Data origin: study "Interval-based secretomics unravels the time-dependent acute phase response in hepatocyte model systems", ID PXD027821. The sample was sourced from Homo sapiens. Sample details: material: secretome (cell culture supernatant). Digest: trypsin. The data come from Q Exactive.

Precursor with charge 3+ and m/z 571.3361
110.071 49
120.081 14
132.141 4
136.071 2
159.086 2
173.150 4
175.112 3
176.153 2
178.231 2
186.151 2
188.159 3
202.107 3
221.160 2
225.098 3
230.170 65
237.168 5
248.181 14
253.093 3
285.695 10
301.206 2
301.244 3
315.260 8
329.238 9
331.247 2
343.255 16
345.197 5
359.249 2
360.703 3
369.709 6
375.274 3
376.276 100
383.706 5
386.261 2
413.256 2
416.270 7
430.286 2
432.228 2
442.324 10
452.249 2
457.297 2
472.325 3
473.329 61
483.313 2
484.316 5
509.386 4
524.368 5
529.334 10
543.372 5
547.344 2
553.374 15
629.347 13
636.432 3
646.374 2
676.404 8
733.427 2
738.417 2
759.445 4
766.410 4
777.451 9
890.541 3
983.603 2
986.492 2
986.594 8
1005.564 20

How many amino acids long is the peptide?
Residue count: 10.

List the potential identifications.
(tmt)-LWFTLDHPPK(tmt)
Confidence: 0.99

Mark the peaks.
imm(H): 110.071
imm(F): 120.081
internal-DH-CO: 225.098
intact tag: 230.170
y2 2+: 237.168
internal-DH: 253.093
y3 2+: 285.695
a1: 315.260
b1: 343.255
y1-NH3: 359.249
y1: 376.276
y2: 473.329
b2: 529.334
b3: 676.404
b4-H2O: 759.445
b4: 777.451
b5: 890.541
b6: 1005.564

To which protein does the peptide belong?
NADH-cytochrome b5 reductase 1 (CYB5R1, Q9UHQ9), residues 239 to 248.

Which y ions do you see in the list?
y1, y2 and y3.

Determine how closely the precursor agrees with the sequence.
A theoretical m/z of 571.3360 puts the error at +0.1 ppm.

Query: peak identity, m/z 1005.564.
m/z: 1005.564 | Ion: b6 | Description: the first 6 residues (LWFTLD), charge 1+